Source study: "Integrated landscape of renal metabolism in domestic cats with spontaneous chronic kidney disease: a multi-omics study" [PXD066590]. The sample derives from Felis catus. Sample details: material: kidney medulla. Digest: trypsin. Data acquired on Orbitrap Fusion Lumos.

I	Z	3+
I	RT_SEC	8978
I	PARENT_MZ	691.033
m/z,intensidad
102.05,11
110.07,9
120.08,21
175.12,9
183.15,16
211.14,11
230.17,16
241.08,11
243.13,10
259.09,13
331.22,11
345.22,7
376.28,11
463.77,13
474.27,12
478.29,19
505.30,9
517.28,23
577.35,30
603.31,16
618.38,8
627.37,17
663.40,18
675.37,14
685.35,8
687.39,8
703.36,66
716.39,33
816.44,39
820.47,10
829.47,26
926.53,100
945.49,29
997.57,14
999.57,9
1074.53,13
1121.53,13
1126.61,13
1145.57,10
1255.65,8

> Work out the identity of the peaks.
102.05 imm(E) | 175.12 y1 | 183.15 int PL-28 | 211.14 int PL | 230.17 cleaved tag | 241.08 int EE-18 | 243.13 int LE | 259.09 int EE | 331.22 a1 | 345.22 y3 | 463.77 y8^2 | 474.27 y4 | 517.28 b3 | 603.31 y5 | 675.37 a4 | 685.35 p-17^3 | 703.36 b4 | 716.39 y6 | 816.44 b5 | 829.47 y7 | 926.53 y8 | 945.49 b6 | 997.57 y9 | 1074.53 b7 | 1126.61 y10 | 1145.57 b8 | 1255.65 y11

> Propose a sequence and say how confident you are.
* [TMT6plex]-EASWLEEAPLLEEAVR | 99%

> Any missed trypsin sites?
Missed sites: 0.